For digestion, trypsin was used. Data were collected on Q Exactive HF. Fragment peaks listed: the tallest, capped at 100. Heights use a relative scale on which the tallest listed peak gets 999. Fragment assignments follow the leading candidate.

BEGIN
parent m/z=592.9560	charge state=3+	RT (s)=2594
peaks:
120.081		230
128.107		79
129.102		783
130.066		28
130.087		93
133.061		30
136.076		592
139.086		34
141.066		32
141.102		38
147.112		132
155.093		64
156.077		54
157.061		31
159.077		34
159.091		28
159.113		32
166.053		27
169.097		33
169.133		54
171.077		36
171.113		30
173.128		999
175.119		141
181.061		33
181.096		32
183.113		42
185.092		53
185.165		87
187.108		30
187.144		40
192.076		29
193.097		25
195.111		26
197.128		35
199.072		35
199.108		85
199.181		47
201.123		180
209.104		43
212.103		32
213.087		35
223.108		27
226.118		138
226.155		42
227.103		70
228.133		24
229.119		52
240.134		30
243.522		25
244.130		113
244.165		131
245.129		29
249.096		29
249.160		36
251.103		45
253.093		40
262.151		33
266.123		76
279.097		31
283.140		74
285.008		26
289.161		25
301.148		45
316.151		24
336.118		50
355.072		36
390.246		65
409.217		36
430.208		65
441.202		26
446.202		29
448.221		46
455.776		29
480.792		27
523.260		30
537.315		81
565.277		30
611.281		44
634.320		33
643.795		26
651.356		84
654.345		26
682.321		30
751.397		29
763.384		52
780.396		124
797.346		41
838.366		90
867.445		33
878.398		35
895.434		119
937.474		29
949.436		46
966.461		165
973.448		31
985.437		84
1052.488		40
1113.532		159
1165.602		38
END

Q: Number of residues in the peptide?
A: 15 residues.

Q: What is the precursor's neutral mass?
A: Taking the proton mass 1.00728 off the m/z and then multiplying by 3 gives 1775.846 Da.

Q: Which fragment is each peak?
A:
y(1)+ 147.112
y(3)+ 390.246
y(4)+ 537.315
y(5)+ 651.356
y(6)+ 780.396
y(7)+ 895.434
y(7)++ 448.221
y(8)+ 966.461
y(9)+ 1113.532
b(2)+ 201.123
y(1)-H2O+ 129.102
y(1)-NH3+ 130.087
y(7)-NH3+ 878.398
y(8)-NH3+ 949.436
b(2)-H2O+ 183.113
a(2)+ 173.128
internal DK 244.130
internal GDK 301.148
internal YGD 336.118
imm F 120.081
imm Y 136.076

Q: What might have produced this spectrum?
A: {"SIYGDKFADENFSRK": "99%"}

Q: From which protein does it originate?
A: Peptidyl-prolyl cis-trans isomerase (AFUA_2G03720, Q4WHY9, Aspergillus fumigatus), residues 114 to 128 (other genes whose proteins hold it: 1).

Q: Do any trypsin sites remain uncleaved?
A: 2 in total, after K6 and R14.